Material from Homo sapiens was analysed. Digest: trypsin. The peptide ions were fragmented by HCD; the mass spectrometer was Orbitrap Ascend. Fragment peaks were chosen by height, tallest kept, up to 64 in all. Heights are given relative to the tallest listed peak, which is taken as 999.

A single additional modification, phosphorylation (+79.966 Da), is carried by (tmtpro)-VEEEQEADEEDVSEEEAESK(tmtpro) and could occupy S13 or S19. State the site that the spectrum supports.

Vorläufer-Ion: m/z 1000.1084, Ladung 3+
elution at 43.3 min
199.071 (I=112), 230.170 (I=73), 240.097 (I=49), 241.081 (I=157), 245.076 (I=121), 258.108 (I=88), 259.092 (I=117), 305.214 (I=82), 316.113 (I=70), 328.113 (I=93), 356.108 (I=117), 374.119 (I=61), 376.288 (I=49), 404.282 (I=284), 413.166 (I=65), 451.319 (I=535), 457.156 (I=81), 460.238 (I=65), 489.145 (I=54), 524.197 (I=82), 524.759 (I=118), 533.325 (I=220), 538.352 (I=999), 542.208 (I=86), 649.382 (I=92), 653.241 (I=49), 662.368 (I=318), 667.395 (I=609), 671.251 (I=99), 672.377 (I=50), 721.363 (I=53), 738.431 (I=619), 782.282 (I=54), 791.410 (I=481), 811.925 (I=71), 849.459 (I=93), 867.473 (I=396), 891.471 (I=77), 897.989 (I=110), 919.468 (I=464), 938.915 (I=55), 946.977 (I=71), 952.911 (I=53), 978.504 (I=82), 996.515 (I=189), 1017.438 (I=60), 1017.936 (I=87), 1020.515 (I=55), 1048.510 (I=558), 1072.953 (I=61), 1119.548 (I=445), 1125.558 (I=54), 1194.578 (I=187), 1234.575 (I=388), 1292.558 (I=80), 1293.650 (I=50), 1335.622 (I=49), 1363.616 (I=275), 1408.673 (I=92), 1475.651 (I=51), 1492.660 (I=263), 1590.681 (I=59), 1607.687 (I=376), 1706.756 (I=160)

Result: site S13, (tmtpro)-VEEEQEADEEDVS(ph)EEEAESK(tmtpro). Judged by y2 at 538.352, y3 at 667.395 and y4 at 738.431, the fit is to S13 and not to S19.

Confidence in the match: 99%
Annotation: internal EQ-H2O (240.097) | internal EE-H2O (241.081) | internal DE (245.076) | internal EQ (258.108) | internal EE (259.092) | cleaved tag (305.214) | internal EAD (316.113) | internal DEE-H2O (356.108) | internal DEE (374.119) | a1 (376.288) | b1 (404.282) | y1 (451.319) | internal DEED (489.145) | b2 (533.325) | y2 (538.352) | y3-H2O (649.382) | b3 (662.368) | y3 (667.395) | y4 (738.431) | b4 (791.410) | y5-H2O (849.459) | y5 (867.473) | a5 (891.471) | b5 (919.468) | y6-H2O (978.504) | y6 (996.515) | a6 (1020.515) | b6 (1048.510) | b7 (1119.548) | y7 (1125.558) | y8-H3PO4 (1194.578) | b8 (1234.575) | y8 (1292.558) | y9-H3PO4 (1293.650) | a9 (1335.622) | b9 (1363.616) | y10-H3PO4 (1408.673) | b10 (1492.660) | b11 (1607.687) | b12 (1706.756)